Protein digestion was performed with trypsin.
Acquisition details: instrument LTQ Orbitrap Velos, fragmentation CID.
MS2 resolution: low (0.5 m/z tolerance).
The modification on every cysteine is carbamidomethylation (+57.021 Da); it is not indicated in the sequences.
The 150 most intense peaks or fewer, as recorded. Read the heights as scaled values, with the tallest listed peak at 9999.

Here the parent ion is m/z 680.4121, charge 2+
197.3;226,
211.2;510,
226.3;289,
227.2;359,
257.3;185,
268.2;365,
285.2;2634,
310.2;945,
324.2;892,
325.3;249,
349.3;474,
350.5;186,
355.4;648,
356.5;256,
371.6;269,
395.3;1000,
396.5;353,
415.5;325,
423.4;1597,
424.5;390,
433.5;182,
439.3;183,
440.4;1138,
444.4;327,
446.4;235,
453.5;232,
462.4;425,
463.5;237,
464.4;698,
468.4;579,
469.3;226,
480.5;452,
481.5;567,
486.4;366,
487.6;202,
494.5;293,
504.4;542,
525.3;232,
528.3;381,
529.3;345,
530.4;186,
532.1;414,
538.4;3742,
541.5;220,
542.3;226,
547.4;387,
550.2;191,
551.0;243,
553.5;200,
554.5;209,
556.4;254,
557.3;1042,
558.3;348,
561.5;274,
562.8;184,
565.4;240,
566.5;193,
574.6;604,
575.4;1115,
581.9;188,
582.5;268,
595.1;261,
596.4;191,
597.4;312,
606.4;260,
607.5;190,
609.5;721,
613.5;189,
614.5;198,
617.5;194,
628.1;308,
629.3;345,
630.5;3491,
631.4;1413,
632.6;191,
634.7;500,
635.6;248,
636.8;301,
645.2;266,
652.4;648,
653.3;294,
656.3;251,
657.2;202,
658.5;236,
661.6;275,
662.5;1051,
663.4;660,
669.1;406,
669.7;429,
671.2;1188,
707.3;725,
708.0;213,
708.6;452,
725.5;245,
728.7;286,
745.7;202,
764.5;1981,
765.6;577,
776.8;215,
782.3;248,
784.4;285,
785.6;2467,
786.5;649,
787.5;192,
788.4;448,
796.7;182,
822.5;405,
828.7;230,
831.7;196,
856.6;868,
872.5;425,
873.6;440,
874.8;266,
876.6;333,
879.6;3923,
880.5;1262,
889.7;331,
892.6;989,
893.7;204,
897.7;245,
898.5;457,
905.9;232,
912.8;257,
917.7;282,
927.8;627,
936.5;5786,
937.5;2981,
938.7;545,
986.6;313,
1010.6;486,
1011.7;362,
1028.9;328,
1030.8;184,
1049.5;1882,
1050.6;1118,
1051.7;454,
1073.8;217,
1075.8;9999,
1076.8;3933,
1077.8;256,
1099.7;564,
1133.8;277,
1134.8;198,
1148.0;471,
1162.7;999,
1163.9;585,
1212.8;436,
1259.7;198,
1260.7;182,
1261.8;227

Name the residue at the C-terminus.
The residue is alanine (A).

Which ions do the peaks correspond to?
mz,ion
227.2,y2 +HA
423.4,y4 +PV
764.5,y7 +PPF
892.6,y8 +K
355.4,b4
468.4,b5 +L
1133.8,b11
440.4,a5
424.5,y4 isotope
469.3,b5 isotope
765.6,y7 isotope
893.7,y8 isotope
1134.8,b11 isotope

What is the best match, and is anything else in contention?
VIAALKPPFPVHA (firm)